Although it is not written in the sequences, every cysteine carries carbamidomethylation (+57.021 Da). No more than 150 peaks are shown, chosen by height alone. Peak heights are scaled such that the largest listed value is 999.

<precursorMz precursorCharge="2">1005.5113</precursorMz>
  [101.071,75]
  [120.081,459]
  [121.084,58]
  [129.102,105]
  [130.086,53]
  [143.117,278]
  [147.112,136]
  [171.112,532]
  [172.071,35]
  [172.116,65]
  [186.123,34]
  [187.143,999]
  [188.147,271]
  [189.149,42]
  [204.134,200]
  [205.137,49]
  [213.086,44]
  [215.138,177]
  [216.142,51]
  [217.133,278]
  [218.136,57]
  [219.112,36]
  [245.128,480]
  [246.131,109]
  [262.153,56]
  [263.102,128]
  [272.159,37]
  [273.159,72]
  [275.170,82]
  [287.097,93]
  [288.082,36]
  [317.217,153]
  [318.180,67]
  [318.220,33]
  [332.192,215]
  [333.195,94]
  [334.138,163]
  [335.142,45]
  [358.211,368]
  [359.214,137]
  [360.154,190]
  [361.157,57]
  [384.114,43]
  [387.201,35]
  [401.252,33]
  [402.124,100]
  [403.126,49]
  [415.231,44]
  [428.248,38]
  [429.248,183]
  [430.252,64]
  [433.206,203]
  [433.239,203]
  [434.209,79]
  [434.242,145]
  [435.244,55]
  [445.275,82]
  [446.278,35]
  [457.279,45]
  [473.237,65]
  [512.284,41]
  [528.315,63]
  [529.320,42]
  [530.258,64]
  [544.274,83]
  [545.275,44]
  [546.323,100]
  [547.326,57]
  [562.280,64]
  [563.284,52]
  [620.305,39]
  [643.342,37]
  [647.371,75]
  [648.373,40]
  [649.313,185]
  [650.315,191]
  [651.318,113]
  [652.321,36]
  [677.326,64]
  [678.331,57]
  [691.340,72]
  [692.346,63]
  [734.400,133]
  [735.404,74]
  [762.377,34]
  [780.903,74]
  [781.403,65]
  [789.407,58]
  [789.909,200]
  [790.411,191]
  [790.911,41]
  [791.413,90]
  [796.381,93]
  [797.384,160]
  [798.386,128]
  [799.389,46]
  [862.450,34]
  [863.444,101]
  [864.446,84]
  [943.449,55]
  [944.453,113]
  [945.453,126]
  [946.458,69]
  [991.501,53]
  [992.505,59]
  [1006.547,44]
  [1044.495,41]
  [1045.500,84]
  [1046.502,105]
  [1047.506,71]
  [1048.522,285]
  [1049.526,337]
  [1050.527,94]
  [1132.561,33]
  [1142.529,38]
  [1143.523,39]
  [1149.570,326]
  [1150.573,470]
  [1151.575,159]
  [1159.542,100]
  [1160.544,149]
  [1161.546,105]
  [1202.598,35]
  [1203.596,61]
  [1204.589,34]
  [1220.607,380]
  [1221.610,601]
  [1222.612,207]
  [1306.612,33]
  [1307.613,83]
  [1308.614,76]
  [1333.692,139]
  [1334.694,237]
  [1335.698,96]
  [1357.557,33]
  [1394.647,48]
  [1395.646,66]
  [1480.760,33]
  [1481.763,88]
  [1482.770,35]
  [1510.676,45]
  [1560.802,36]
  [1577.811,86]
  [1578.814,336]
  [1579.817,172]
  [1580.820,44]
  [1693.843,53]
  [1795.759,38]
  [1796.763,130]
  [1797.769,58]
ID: VAFDPFLATGQESTTQGLK
Conf.: 0.98
Alternatives: none
Modified residues: none | Formula: C90H140N22O30 | Calculated monoisotopic mass: 2009.0106 Da | Precursor error: -1.3 ppm | Matched intensity: 39% | Bonds covered: 16 of 18 | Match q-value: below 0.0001 | From protein: Uncharacterized protein LOC116290232 (LOC116290232, A0A6P8H9G2) | Measured neutral mass: 2009.008 Da | Order taken from the database: V1-A2, G17-L18
Assigned peaks:
ion	m/z
imm. Q	101.071
imm. F	120.081
imm. F 13C	121.084
y1-H2O	129.102
y1-NH3	130.086
a2	143.117
y1	147.112
b2	171.112
b2 13C	172.116
y3	317.217
b3	318.180
y3 13C	318.220
internal AFD	334.138
internal AFD 13C	335.142
internal PFL	358.211
internal PFL 13C	359.214
internal FDP	360.154
internal FDP 13C	361.157
y4-NH3	428.248
internal PFLA	429.248
internal PFLA 13C	430.252
b4	433.206
internal FLAT	433.239
b4 13C	434.209
y4	445.275
y4 13C	446.278
internal DPFL	473.237
y5-H2O	528.315
y5-H2O 13C	529.320
b5	530.258
y5	546.323
y5 13C	547.326
y6	647.371
y6 13C	648.373
b6	677.326
b6 13C	678.331
y7	734.400
y7 13C	735.404
y15-NH3^2	780.903
y15-NH3^2 13C	781.403
y15^2	789.407
y8	863.444
y8 13C	864.446
y9	991.501
y9 13C	992.505
y10	1048.522
y10 13C	1049.526
y10 13C2	1050.527
y11	1149.570
y12-H2O	1202.598
y12	1220.607
y13	1333.692
y14	1480.760
y15	1577.811

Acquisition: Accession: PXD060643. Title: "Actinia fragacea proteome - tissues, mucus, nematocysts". Sample from Actinia fragacea. Sample conditions: material: nematocysts; extract: SDT buffer protein extract, trypsin digest. The sample was digested using trypsin. Instrument of acquisition: Q Exactive HF.